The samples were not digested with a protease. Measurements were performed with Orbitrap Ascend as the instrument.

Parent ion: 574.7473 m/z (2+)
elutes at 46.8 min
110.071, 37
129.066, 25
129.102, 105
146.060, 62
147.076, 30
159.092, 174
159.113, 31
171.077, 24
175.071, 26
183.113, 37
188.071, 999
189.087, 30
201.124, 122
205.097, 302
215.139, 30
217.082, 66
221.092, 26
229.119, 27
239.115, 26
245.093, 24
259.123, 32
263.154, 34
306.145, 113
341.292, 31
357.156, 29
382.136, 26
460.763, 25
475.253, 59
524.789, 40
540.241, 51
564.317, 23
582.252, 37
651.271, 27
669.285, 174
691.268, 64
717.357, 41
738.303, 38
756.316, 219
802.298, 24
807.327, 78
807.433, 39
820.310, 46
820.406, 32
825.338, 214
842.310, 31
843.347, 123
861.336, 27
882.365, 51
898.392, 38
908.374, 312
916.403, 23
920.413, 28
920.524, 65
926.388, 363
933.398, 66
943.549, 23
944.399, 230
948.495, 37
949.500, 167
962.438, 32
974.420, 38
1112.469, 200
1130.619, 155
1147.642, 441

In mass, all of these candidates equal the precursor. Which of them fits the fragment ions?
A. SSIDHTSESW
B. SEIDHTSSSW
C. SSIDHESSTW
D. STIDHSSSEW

C - SSIDHESSTW. Match counts for b and y ions: 6 for A, 4 for B, 10 for C and 3 for D.

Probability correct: 99%
Ions assigned:
110.071 → imm. H
147.076 → a2
159.092 → imm. W
175.071 → b2
205.097 → y1
306.145 → y2
382.136 → int. DHE
540.241 → b5
651.271 → b6-H2O
669.285 → b6
738.303 → b7-H2O
756.316 → b7
825.338 → b8-H2O
843.347 → b8
861.336 → y7
916.403 → a9
926.388 → b9-H2O
944.399 → b9
974.420 → y8